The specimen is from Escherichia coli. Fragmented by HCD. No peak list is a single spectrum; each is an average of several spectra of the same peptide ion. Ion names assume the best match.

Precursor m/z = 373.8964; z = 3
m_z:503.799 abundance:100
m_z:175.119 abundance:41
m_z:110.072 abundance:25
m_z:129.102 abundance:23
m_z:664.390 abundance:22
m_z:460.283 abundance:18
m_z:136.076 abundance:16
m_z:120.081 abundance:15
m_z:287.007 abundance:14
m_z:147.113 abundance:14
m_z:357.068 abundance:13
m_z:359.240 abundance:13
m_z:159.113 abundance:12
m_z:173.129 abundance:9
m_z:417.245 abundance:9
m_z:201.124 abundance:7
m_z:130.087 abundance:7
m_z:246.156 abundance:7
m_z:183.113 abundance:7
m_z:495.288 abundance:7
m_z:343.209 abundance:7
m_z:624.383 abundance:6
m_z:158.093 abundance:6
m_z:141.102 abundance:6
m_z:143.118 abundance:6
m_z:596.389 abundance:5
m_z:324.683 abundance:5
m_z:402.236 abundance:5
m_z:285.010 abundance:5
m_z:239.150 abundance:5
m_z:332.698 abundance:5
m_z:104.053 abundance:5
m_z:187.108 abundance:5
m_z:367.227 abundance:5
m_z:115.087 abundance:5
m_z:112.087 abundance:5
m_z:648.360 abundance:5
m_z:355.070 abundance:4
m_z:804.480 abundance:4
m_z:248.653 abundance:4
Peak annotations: 110.072 [immonium H], 112.087 [immonium R-NH3], 158.093 [y1-NH3], 159.113 [internal SV-CO], 173.129 [a2], 175.119 [y1], 183.113 [b2-H2O], 187.108 [internal SV], 201.124 [b2], 246.156 [y2], 248.653 [y4^2+], 332.698 [y6^2+], 343.209 [internal SVR], 359.240 [y3], 402.236 [y7-NH3^2+], 460.283 [y8^2+], 495.288 [y9-NH3^2+], 503.799 [y9^2+], 596.389 [a6], 624.383 [b6], 664.390 [y6]
Hits:
  LSVRPAHLAR	99%
Molecular formula: C49H86N18O12; Calculated mass: 1118.6673 Da; Share of listed intensity explained: 66%; Order not shown by the fragments: V3-R4, P5-A6